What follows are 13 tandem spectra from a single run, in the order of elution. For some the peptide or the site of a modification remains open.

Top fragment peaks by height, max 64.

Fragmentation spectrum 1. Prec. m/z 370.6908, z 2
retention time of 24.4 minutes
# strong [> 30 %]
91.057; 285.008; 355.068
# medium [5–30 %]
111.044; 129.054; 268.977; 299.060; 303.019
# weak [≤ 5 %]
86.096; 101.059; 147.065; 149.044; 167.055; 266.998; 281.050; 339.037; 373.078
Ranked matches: {"M(+15.99)GLHAVP": "35%", "other": "65%"}
Neutral mass: 739.367 Da
Peak assignments: 86.10 (L/I immonium)

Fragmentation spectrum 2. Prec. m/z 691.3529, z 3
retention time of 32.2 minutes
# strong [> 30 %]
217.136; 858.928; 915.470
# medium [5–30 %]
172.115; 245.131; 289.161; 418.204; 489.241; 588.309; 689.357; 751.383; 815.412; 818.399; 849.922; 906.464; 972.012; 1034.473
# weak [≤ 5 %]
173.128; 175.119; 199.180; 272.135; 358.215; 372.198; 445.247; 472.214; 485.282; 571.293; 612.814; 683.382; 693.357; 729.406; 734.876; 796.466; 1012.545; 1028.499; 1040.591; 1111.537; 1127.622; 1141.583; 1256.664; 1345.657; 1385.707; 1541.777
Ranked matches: unknown
Neutral mass: 2071.037 Da

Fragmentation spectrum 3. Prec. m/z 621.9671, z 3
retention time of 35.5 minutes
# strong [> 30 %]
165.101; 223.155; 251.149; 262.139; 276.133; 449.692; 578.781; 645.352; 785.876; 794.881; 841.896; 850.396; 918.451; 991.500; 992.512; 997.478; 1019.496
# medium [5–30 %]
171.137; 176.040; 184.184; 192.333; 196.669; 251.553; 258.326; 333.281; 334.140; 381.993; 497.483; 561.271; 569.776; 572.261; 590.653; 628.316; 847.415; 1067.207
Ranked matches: {"FQGFEVHTASN(+0.98)GAAALDK": "85%", "other": "15%"}
Neutral mass: 1862.879 Da
Peak assignments: 262.14 (y2); 276.13 (b2); 334.14 (int GFE); 569.78 (y12-H2O 2+); 578.78 (y12 2+); 628.32 (y13 2+); 645.35 (y7); 785.88 (y16-H2O 2+); 794.88 (y16 2+); 847.42 (y9); 918.45 (y10); 1019.50 (y11)

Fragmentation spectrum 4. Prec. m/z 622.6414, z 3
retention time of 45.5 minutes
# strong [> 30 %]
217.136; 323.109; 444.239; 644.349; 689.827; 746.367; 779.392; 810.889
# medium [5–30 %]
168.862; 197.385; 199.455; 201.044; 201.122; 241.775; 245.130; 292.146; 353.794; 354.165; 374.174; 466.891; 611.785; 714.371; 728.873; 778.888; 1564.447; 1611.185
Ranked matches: {"MLEIGVDRGGSLEM(+15.99)WR as its M+1 isotope": "80%", "MLEIGVDRGGSLEMW(+15.99)R as its M+1 isotope": "10%"}
The site of the modification is ambiguous.
Neutral mass: 1864.902 Da (M+1 peak)
Peak assignments for the first candidate: 201.12 (int SL); 217.14 (a2); 245.13 (b2); 374.17 (b3); 611.79 (y10 2+); 689.83 (y12 2+); 714.37 (y13-CH4SO 2+); 746.37 (y13 2+); 778.89 (y14-CH4SO 2+); 779.39 (y14-CH4SO 2+ iso1); 810.89 (y14 2+)

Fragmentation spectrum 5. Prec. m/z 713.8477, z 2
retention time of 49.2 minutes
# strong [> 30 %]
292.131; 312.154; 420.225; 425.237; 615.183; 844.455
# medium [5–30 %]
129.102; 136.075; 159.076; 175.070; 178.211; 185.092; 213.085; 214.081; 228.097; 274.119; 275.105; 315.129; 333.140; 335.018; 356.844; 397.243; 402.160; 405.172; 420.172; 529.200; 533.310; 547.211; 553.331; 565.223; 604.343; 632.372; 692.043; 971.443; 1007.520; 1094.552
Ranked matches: {"SSGTSYPDVLKC(+57.02)L": "99%"}
Neutral mass: 1425.681 Da
Peak assignments: 136.08 (Y immonium); 159.08 (int GT); 175.07 (b2); 185.09 (int PD-CO); 213.09 (int PD); 214.08 (b3-H2O); 274.12 (y2-H2O); 292.13 (y2); 312.15 (int PDV); 315.13 (b4-H2O); 333.14 (b4); 402.16 (b5-H2O); 420.17 (b5); 420.23 (y3); 425.24 (int PDVL); 533.31 (y4); 553.33 (int PDVLK); 565.22 (b6-H2O); 632.37 (y5); 844.46 (y7); 1007.52 (y8); 1094.55 (y9)

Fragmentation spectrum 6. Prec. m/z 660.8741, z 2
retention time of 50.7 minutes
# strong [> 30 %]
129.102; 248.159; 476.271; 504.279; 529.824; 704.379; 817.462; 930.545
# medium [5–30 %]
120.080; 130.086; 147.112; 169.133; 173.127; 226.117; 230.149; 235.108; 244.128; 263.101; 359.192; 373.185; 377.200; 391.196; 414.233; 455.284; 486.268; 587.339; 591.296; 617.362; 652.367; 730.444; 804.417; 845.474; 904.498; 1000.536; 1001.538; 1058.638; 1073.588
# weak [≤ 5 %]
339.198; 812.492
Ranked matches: {"FDKLIIDVETK": "99%"}
Neutral mass: 1319.734 Da
Peak assignments: 120.08 (F immonium); 129.10 (y1-H2O); 130.09 (y1-NH3); 147.11 (y1); 230.15 (y2-H2O); 235.11 (a2); 244.13 (int DK); 248.16 (y2); 263.10 (b2); 359.19 (y3-H2O); 373.19 (b3-H2O); 377.20 (y3); 391.20 (b3); 414.23 (b7-H2O 2+); 455.28 (int LIID); 476.27 (y4); 486.27 (b4-H2O); 504.28 (b4); 529.82 (y9 2+); 587.34 (y10 2+); 591.30 (y5); 617.36 (b5); 704.38 (y6); 730.44 (b6); 817.46 (y7); 845.47 (b7); 930.55 (y8); 1058.64 (y9); 1073.59 (b9)

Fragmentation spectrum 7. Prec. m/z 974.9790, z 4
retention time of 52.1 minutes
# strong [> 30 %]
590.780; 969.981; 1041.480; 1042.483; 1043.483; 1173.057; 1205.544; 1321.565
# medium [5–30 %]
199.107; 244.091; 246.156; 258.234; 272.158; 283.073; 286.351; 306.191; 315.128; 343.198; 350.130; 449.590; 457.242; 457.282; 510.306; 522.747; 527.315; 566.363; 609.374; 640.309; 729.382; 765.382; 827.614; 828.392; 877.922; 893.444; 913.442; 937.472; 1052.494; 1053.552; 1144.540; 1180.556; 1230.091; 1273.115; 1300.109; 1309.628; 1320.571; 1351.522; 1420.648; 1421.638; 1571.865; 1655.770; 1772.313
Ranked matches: {"ATDPRPEVADQVASLGGEYLAVDDSGEVAEVSKTGYAK as its M+2 isotope": "90%"}
Neutral mass: 3895.887 Da (M+2 peak)
Peak assignments: 244.09 (int GGE); 272.16 (int ASL); 315.13 (int ADQ); 590.78 (b11 2+); 640.31 (b12 2+); 828.39 (y16 2+); 877.92 (y17 2+); 913.44 (y18 2+); 937.47 (b9); 969.98 (y19 2+); 1052.49 (b10); 1053.55 (y10); 1144.54 (y22 2+); 1173.06 (y23 2+); 1180.56 (b11); 1273.12 (y25 2+); 1300.11 (y26-NH3 2+); 1655.77 (y16)

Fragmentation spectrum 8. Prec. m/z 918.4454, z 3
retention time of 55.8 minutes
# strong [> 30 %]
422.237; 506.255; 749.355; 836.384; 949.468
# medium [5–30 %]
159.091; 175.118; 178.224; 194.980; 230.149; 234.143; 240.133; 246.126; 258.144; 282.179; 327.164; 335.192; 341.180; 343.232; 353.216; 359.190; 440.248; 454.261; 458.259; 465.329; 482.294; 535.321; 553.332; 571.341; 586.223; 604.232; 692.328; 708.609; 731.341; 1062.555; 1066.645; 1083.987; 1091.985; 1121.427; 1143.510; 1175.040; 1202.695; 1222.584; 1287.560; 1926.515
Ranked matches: {"VASISLPTSC(+57.02)ASAGTQC(+57.02)LISGWGNTKS": "90%"}
Neutral mass: 2752.314 Da
Peak assignments: 159.09 (W immonium); 230.15 (a3); 234.14 (y2); 240.13 (b3-H2O); 258.14 (b3); 335.19 (y3); 353.22 (b4-H2O); 359.19 (int ASIS); 440.25 (b5-H2O); 458.26 (b5); 506.26 (y5); 553.33 (b6-H2O); 571.34 (b6); 604.23 (int PTSC(+57.02)AS); 692.33 (y6); 731.34 (y7-H2O); 749.36 (y7); 836.38 (y8); 949.47 (y9); 1062.56 (y10); 1091.99 (y21 2+); 1222.58 (y11)

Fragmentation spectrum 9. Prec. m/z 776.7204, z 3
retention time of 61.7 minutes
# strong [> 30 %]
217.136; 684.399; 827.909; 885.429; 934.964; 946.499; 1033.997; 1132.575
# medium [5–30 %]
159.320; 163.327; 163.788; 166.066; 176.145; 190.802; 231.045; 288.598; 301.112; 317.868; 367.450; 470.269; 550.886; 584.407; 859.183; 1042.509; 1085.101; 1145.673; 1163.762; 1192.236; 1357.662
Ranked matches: {"MLNTVN(+0.98)GQISHWFDTLPTPR": "90%"}
Neutral mass: 2327.139 Da
Peak assignments: 217.14 (a2); 301.11 (int N(+0.98)GQ); 470.27 (y4); 684.40 (y6); 827.91 (y14 2+); 885.43 (y15 2+); 934.96 (y16 2+); 946.50 (y8); 1034.00 (y18-NH3 2+); 1042.51 (y18 2+); 1132.58 (y9)

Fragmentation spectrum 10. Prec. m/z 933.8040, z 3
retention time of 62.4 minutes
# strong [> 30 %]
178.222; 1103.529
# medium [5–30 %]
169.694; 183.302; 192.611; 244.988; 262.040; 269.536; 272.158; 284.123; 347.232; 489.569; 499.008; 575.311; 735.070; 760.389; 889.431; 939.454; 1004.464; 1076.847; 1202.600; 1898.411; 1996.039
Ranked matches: {"TAVAAMVGDDVAPADIVVVDENASALER as its M+1 isotope": "90%"}
Neutral mass: 2798.390 Da (M+1 peak)
Peak assignments: 272.16 (b3); 284.12 (int PAD); 575.31 (y5); 760.39 (y7); 889.43 (y8); 1004.46 (y9); 1103.53 (y10); 1202.60 (y11)

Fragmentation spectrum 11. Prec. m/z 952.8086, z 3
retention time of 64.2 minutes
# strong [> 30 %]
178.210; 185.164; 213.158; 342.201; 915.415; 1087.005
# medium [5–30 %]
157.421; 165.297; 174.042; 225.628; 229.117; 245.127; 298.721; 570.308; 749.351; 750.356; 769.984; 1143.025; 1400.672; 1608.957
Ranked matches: {"VLIDLEPFVGEDGATYEFENKVTGGR as its M+1 isotope": "60%", "other": "40%"}
Neutral mass: 2855.404 Da (M+1 peak)
Peak assignments: 185.16 (a2); 213.16 (b2); 229.12 (int ID); 245.13 (int PF); 342.20 (int LID); 915.42 (y17 2+); 1087.01 (y20 2+); 1143.03 (y21-NH3 2+); 1400.67 (y12)

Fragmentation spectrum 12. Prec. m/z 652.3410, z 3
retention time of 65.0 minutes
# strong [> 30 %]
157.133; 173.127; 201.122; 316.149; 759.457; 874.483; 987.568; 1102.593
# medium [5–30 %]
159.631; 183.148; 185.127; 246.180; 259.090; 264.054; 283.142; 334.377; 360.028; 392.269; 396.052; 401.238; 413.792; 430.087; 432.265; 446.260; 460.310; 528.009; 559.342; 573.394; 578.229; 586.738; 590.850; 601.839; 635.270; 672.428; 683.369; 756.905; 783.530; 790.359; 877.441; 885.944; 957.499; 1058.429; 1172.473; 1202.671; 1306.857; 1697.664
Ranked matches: {"ALEEFYPADNPIITIVK + a sodium ion in place of a proton (+21.982 Da) (site open)": "90%"}
Neutral mass: 1954.001 Da
Peak assignments: 157.13 (a2); 185.13 (b2); 246.18 (y2); 392.27 (y7 2+); 460.31 (y4); 573.39 (y5); 601.84 (y11 2+); 683.37 (y12 2+); 756.91 (y13 2+); 783.53 (y7); 877.44 (y15-NH3 2+); 885.94 (y15 2+); 1058.43 (b9); 1172.47 (b10); 1202.67 (y11)

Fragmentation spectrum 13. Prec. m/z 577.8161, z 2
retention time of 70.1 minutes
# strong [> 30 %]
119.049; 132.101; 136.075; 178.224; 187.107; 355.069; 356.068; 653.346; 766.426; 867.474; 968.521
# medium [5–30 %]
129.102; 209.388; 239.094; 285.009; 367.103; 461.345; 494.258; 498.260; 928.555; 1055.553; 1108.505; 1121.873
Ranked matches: {"VSTTLTDLGLL with a sodium ion in place of a proton (+21.982 Da) (unlocalised)": "90%"}
Neutral mass: 1153.618 Da
Peak assignments: 132.10 (y1); 187.11 (b2); 653.35 (y6); 766.43 (y7); 867.47 (y8); 968.52 (y9); 1055.55 (y10)

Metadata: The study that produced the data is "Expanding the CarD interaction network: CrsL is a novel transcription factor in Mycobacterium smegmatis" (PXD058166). This sample is of Mycolicibacterium smegmatis origin. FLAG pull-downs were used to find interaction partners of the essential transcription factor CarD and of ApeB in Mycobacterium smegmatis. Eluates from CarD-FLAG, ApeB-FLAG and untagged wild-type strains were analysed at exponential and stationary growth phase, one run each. The sample: material: cells; genotype: CarD-FLAG; treatment: anhydrotetracycline induction; dose: 1 ng/mL anhydrotetracycline; time: stationary phase (24 h); medium: Middlebrook 7H9 with 0.2% glycerol and 0.05% Tween 80; extract: anti-FLAG immunoprecipitation eluate. Cleavage enzyme: trypsin. Instrument: Orbitrap Fusion Lumos; fragmentation: HCD.